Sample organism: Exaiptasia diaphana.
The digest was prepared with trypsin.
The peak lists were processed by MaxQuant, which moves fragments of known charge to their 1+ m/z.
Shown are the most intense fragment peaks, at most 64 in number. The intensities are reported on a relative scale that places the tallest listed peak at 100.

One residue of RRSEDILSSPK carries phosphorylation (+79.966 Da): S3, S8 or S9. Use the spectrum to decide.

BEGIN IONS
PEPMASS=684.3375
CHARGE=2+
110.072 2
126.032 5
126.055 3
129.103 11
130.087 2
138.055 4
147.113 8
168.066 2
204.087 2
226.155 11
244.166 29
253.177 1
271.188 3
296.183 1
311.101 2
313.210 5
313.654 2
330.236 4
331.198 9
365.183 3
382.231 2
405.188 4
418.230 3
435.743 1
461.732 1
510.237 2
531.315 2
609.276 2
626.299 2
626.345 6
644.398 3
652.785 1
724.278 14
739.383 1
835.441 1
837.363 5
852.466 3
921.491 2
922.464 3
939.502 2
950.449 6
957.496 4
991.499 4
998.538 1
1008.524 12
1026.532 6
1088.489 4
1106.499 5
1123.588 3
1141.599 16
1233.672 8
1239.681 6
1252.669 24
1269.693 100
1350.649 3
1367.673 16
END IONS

Judged by b5 at 724.278, b6 at 837.363 and b7 at 950.449, the fit is to S3 and not to S8. y3 at 331.198, b5 at 724.278 and b7 at 950.449 can be explained by S3 but not by S9. The modified residue is S3: RRS(ph)EDILSSPK.

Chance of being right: 0.99
Explained peaks: {"y2": 244.166, "p": 1367.673, "b5": 724.278, "y1-H2O": 129.103, "y2-H2O": 226.155, "y3": 331.198, "y1": 147.113, "b9-H3PO4": 1026.532, "b7": 950.449, "b6": 837.363, "b2": 313.210, "b9-H2O": 1106.499, "y9-H3PO4": 957.496, "b7-H3PO4": 852.466, "y4": 418.230, "y6": 644.398, "b10-H3PO4": 1123.588, "y5": 531.315, "b3-H3PO4": 382.231, "b5-H3PO4": 626.299, "b8-H3PO4": 939.502, "b8-H2O++": 510.237, "y1-NH3": 130.087, "b5-H3PO4++": 313.654, "b6-H3PO4": 739.383, "b2-NH3": 296.183}